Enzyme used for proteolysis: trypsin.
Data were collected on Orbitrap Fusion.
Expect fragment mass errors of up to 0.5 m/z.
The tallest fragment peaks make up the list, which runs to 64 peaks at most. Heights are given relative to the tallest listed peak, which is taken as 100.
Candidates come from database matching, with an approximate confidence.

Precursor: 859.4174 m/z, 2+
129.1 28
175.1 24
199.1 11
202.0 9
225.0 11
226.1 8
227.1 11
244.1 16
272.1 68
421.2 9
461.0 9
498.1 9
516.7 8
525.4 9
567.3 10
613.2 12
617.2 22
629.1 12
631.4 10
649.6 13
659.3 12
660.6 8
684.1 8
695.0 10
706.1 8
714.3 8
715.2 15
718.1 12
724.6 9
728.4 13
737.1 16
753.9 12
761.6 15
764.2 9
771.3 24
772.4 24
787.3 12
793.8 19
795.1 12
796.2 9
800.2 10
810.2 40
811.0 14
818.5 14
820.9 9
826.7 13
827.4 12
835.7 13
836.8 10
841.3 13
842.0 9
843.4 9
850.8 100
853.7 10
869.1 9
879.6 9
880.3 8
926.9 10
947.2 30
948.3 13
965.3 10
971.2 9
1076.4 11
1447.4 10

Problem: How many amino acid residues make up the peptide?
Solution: The peptide has 15 residues.

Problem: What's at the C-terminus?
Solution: Arginine (R).

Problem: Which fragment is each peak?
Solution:
m/z 129.1: a1
m/z 175.1: y1
m/z 244.1: a2
m/z 272.1: b2
m/z 617.2: y5
m/z 771.3: y7
m/z 772.4: b14 2+ or y14-H2O 2+
m/z 800.2: b7-H2O
m/z 850.8: precursor-H2O 2+
m/z 947.2: b8
m/z 948.3: b8 isotope
m/z 971.2: y9

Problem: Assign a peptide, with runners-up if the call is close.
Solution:
1) RDPSYQAEPGNTINR 99%

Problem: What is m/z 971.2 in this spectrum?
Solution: The annotation at m/z 971.2 is y9, which stands for the last 9 residues (AEPGNTINR), charge 1+.